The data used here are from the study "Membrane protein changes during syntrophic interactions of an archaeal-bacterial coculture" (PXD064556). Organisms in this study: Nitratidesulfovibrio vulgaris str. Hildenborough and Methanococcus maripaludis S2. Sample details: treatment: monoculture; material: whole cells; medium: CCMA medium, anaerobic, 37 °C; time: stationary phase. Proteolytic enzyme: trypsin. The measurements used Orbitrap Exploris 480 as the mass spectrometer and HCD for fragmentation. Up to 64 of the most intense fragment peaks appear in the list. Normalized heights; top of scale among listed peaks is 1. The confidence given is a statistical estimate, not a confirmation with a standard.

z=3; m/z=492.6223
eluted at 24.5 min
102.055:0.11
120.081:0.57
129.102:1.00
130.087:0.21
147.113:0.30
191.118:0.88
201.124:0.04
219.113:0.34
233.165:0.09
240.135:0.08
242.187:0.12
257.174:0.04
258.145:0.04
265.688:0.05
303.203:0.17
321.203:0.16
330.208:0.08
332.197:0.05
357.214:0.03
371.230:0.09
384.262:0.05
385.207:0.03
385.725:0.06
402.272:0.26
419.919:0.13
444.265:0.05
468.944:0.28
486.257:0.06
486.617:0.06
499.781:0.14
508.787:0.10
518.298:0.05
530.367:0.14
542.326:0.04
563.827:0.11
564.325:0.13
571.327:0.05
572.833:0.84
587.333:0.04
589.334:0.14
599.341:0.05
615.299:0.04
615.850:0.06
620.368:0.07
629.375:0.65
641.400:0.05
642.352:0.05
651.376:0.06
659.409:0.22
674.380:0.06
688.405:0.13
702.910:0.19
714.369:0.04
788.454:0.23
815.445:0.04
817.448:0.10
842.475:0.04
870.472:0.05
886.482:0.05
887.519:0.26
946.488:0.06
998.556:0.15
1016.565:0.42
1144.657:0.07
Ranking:
1. AFIKEVEEKVGVK [0.99]
PTMs: none
Molecular formula: C68H114N16O20
Theoretical neutral mass: 1474.8395 Da
Error: +3.7 ppm
Bond coverage: 11 of 12
Protein match: Adenylosuccinate synthetase (purA, Q6LXC0)
Residues: 307-319
Protein's organism: Methanococcus maripaludis
Residues whose order the peaks leave open: G11-V12
Interpreted peaks:
147.113 → y1
303.203 → y3
402.272 → y4
530.367 → y5
265.688 → y5^2
659.409 → y6
330.208 → y6^2
788.454 → y7
887.519 → y8
444.265 → y8^2
1016.565 → y9
508.787 → y9^2
1144.657 → y10
572.833 → y10^2
629.375 → y11^2
419.919 → y11^3
702.910 → y12^2
468.944 → y12^3
219.113 → b2
332.197 → b3
589.334 → b5
688.405 → b6
817.448 → b7
946.488 → b8
587.333 → b10^2
129.102 → y1-H2O
130.087 → y1-NH3
384.262 → y4-H2O
257.174 → y5-NH3^2
641.400 → y6-H2O
321.203 → y6-H2O^2
385.725 → y7-H2O^2
998.556 → y9-H2O
499.781 → y9-H2O^2
563.827 → y10-H2O^2
564.325 → y10-NH3^2
620.368 → y11-H2O^2
571.327 → b5-H2O
191.118 → a2
486.617 → p-H2O^3
240.135 → internal-KE-H2O
242.187 → internal-IK
258.145 → internal-KE
357.214 → internal-KEV
371.230 → internal-IKE
486.257 → internal-KEVE
518.298 → internal-FIKE
102.055 → immonium E
120.081 → immonium F